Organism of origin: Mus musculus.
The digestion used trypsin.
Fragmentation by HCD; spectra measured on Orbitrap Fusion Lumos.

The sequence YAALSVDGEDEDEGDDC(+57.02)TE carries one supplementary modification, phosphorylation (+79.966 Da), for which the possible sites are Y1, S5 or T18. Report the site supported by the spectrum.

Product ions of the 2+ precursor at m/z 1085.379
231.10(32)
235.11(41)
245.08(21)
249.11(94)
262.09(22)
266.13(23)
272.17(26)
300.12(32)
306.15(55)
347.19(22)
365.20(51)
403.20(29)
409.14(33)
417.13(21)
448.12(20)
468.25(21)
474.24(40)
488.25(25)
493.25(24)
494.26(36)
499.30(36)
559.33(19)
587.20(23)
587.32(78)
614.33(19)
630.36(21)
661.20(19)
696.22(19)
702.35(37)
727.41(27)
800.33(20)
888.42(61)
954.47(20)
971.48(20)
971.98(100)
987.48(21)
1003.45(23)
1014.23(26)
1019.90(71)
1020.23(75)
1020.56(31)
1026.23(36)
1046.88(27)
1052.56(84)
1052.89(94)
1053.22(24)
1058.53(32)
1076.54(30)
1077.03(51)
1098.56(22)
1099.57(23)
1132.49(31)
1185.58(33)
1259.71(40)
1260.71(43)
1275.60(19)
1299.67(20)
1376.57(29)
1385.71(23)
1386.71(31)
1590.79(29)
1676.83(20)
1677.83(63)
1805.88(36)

b2+ at 235.11 and b3+ at 306.15: consistent with S5, not with Y1. S5 fits y2+ at 249.11, y3+ at 409.14 and b7+ at 800.33; the alternative, T18, fails to. Site = S5; peptide = YAALS(+79.97)VDGEDEDEGDDC(+57.02)TE.

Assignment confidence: 99%
Peaks accounted for: 249.11 y2+; 587.32 b6-H3PO4+; 888.42 b9-H3PO4+; 306.15 b3+; 235.11 b2+; 702.35 b7-H3PO4+; 409.14 y3+; 231.10 y2-H2O+; 1132.49 b11-H3PO4+; 488.25 b5-H3PO4+; 1003.45 b10-H3PO4+; 417.13 internal-DGED; 800.33 b7+; 448.12 internal-GDDC(+57.02); 696.22 y6+